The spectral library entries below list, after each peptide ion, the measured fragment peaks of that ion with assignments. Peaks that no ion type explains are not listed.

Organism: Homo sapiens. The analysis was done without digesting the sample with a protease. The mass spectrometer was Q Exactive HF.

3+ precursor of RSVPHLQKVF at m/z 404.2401
84.05 8 [imm(Q-17)]
84.08 18 [imm(K-17)]
86.10 29 [imm(L/I)]
101.07 5 [imm(Q)]
110.07 43 [imm(H)]
120.08 74 [imm(F)]
166.09 39 [y1]
235.12 5 [int PH]
242.15 11 [int LQ]
315.21 17 [a3]
343.21 55 [b3]
356.23 2 [int QKV]
393.25 3 [y3]
412.27 2 [a4]
440.26 33 [b4]
465.27 4 [b8-17^2]
469.31 9 [int LQKV]
549.33 41 [a5]
577.32 100 [b5]
662.41 14 [a6]
690.41 33 [b6]
790.46 3 [a7]
818.46 52 [b7]
946.56 23 [b8]
1017.63 21 [a9]
1027.62 15 [b9-18]
1045.63 6 [b9]
Match probability: 0.99

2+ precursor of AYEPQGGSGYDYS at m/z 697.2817
106.05 6 [y1]
136.08 100 [imm(Y)]
198.12 1 [int PQ-28]
207.11 30 [a2]
226.12 21 [int PQ]
227.10 1 [int EP]
235.11 26 [b2]
251.10 14 [y2-18]
269.11 12 [y2]
279.10 6 [int YD]
283.14 5 [int PQG]
293.11 3 [int YE]
336.12 5 [int GYD]
340.16 2 [int PQGG]
364.15 6 [b3]
366.13 2 [y3-18]
423.15 3 [int SGYD]
427.19 1 [int PQGGS]
787.30 2 [y8-18]
790.34 2 [b8]
847.36 4 [b9]
1012.40 1 [y10-18]
1030.41 14 [y10]
1125.45 8 [b11]
Match probability: 0.99

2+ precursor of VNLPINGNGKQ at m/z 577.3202
84.05 2 [imm(Q-17)]
84.08 6 [imm(K-17)]
86.10 15 [imm(L/I)]
101.07 2 [imm(Q)]
130.05 5 [y1-17]
147.08 13 [y1]
183.15 9 [int LP-28]
186.12 10 [a2]
197.09 12 [b2-17]
200.14 7 [int NL-28]
211.14 4 [int LP]
214.12 100 [b2]
228.13 2 [int NL]
275.17 2 [y2]
325.19 2 [int NLP]
327.20 6 [b3]
332.19 2 [y3]
414.22 16 [y8^2]
446.24 1 [y4]
470.76 2 [y9^2]
486.23 2 [y5-17]
496.25 2 [int PINGN]
503.26 6 [y5]
600.27 3 [y6-17]
617.30 21 [y6]
730.38 9 [y7]
810.41 13 [y8-17]
827.44 71 [y8]
940.52 10 [y9]
Match probability: 0.99

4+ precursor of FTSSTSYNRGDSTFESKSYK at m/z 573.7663
161.09 4 [int TS-28]
175.07 3 [int SS]
189.09 3 [int TS]
221.13 28 [a2]
231.11 4 [b2-18]
249.12 9 [b2]
310.18 2 [y2]
318.15 2 [b3-18]
397.21 8 [y3]
444.73 4 [y7^2]
612.34 11 [y5]
623.96 5 [y16^3]
741.38 5 [y6]
888.45 4 [y7]
926.44 4 [y16-18^2]
1681.78 24 [y14]
1768.82 100 [y15]
1869.87 72 [y16]
1956.90 36 [y17]
Match probability: 0.99